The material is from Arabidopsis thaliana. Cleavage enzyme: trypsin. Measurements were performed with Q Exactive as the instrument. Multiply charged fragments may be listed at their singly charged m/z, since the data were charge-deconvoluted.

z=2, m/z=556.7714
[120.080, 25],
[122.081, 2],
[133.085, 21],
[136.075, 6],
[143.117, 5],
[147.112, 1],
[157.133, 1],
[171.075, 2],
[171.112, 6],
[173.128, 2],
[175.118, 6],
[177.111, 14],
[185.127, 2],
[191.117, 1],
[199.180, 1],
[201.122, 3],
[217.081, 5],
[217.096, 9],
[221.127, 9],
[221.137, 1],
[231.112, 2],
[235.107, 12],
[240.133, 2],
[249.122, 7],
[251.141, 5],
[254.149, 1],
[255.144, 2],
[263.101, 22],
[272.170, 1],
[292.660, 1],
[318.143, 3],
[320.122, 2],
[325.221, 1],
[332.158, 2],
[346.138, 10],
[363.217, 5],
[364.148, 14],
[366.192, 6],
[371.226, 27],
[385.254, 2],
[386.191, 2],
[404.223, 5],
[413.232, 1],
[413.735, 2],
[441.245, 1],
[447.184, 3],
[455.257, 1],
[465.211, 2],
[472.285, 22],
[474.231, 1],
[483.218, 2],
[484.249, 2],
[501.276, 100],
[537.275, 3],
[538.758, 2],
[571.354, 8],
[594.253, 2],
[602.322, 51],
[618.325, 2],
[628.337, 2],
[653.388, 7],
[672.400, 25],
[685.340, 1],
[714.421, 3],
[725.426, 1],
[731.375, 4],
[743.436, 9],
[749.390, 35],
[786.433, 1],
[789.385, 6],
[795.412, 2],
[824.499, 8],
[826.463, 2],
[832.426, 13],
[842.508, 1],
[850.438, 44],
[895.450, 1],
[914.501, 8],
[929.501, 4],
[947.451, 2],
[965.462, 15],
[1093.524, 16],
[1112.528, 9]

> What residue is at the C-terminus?
R, arginine.

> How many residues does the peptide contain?
Length: 10 residues.

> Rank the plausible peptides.
FDTFTPAASR
Conf.: very high, 99%
Other contenders: -

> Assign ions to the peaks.
- 175.118: y1
- 404.223: y4
- 501.276: y5
- 251.141: y5 2+
- 602.322: y6
- 749.390: y7
- 850.438: y8
- 965.462: y9
- 263.101: b2
- 364.148: b3
- 484.249: y5-NH3
- 292.660: y6-H2O 2+
- 731.375: y7-H2O
- 366.192: y7-H2O 2+
- 832.426: y8-H2O
- 947.451: y9-H2O
- 474.231: y9-H2O 2+
- 346.138: b3-H2O
- 594.253: b5-H2O
- 235.107: a2
- 1112.528: precursor
- 217.081: DT internal
- 221.127: TF-CO internal
- 231.112: TF-H2O internal
- 240.133: PAA internal
- 249.122: TF internal
- 120.080: immonium F

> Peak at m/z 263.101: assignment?
At m/z 263.101 the ion is b2, which denotes the first 2 residues (FD), charge 1+.

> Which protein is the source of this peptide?
Zeaxanthin epoxidase, chloroplastic (ZEP, Q9FGC7), residues 173 to 182 (shared; other genes: 3).

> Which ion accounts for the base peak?
m/z 501.276 is y5: the last 5 residues (PAASR), charge 1+.